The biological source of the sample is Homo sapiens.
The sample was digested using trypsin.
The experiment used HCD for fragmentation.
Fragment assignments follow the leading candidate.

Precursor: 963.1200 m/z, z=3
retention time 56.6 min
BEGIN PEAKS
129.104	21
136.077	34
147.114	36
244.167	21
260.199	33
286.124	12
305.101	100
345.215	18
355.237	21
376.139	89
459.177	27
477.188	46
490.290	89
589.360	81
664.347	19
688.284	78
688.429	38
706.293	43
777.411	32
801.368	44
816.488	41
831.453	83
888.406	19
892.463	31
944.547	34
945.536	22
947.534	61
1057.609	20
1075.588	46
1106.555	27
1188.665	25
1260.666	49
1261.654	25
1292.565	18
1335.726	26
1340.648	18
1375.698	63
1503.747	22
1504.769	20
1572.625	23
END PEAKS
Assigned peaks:
m/z 147.114: y1
m/z 260.199: y2
m/z 490.290: y4
m/z 589.360: y5
m/z 688.429: y6
m/z 816.488: y7
m/z 947.534: y8
m/z 1075.588: y9
m/z 1260.666: y11
m/z 1375.698: y12
m/z 1503.747: y13
m/z 305.101: b2
m/z 376.139: b3
m/z 477.188: b4
m/z 706.293: b6
m/z 129.104: y1-H2O
m/z 459.177: b4-H2O
m/z 688.284: b6-H2O
m/z 801.368: b7-H2O
m/z 888.406: b8-H2O
m/z 136.077: Imm-Y
Sequence: [Acetyl]-MMATQTLSIDSYQDGQQMQVVTELK [0.90]
PTMs: acetylation on the N-terminus
Theoretical neutral mass: 2886.3449 Da
Precursor error: -2.3 ppm
Intensity explained: 68%
Cleavages seen: 15 of 24
Taxon: Homo sapiens
Stretches of unproven order: M1-M2, Q5-T6, L7-Y12, G15-Q16, T22-E23